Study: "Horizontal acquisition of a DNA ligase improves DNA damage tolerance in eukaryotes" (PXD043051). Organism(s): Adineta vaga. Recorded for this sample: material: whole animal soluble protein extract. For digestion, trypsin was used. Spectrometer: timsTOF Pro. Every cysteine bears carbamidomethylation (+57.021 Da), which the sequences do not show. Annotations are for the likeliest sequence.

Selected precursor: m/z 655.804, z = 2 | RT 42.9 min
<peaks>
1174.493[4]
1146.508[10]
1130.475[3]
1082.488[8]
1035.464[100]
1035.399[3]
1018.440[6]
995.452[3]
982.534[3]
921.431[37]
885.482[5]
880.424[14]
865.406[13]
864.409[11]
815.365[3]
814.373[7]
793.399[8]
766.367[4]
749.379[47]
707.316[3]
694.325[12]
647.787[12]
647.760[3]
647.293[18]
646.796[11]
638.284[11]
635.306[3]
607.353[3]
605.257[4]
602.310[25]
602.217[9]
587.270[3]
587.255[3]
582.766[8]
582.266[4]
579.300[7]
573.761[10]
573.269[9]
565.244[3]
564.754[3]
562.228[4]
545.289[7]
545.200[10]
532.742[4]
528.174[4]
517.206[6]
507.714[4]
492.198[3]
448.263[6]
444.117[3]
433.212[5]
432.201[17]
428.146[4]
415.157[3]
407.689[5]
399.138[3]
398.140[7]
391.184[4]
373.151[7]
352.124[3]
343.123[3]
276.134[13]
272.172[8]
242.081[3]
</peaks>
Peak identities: y2 = 272.172; y3 = 432.201; y4 = 545.289; y5 = 602.310; y6 = 749.379; y7 = 864.409; y8 = 921.431; y9 = 1035.464; y10 2+ = 582.266; b2 = 276.134; b5 = 562.228; y9-NH3 = 1018.440; y10-NH3 = 1146.508; y10-H2O 2+ = 573.269; y10-NH3 2+ = 573.761; b3-NH3 = 373.151; b5-NH3 = 545.200; precursor-H2O 2+ = 646.796; precursor-NH3 2+ = 647.293; internal QNGD = 415.157; internal DFGL = 433.212
Matches:
1. FQNGDFGLCPR [0.99]
PTMs: only the fixed ones
Molecular formula: C57H83N17O17S
Theoretical neutral mass: 1309.5874 Da
Share of listed intensity explained: 62%
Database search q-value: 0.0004
Precursor neutral mass: 1309.593 Da
Order not fixed by the main ion series: P10-R11